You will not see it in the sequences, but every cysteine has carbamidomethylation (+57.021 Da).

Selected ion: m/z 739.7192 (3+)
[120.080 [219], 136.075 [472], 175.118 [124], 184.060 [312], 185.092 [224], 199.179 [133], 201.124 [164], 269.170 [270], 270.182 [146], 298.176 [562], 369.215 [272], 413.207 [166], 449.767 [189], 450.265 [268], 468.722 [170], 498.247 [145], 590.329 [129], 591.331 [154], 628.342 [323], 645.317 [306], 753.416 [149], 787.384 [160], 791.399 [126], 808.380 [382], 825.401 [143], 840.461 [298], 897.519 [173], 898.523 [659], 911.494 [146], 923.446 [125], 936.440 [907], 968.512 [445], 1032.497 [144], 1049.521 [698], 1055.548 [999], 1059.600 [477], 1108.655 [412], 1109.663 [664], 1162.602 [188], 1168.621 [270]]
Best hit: NFHVFYQLLSGASEELLNK(+8), 0.99
Modifications: a heavy SILAC label on K19 | Molecular formula: C96[13C]6H153N23[15N]2O30 | Calculated monoisotopic mass: 2216.1357 Da | Precursor error: +0.0 ppm | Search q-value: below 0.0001 | Source protein: Unconventional myosin-Ib (MYO1B, O43795) | Measured neutral mass: 2216.136 Da
Assigned peaks:
| m/z | ion |
|---|---|
| 1055.55 | y10 |
| 936.44 | b7 |
| 1049.52 | b8 |
| 136.08 | immonium Y |
| 968.51 | y9 |
| 808.38 | b6 |
| 645.32 | b5 |
| 840.46 | y7 |
| 269.17 | y2 |
| 1168.62 | y11 |
| 120.08 | immonium F |
| 1162.60 | b9 |
| 468.72 | b7²⁺ |
| 201.12 | internal LS |
| 753.42 | y6 |
| 911.49 | y8 |
| 498.25 | b4 |
| 1032.50 | b8-NH3 |

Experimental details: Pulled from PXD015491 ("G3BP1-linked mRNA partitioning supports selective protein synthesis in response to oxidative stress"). Sampled organism(s): Homo sapiens. Sample conditions: strain: PC-3; material: cells; extract: streptavidin pull-down of APEX-biotinylated proteins; silac mix: light empty-vector APEX control and heavy APEX-G3BP1. Digestion was done with trypsin. Instrument: Orbitrap Fusion Lumos (fragmentation by HCD).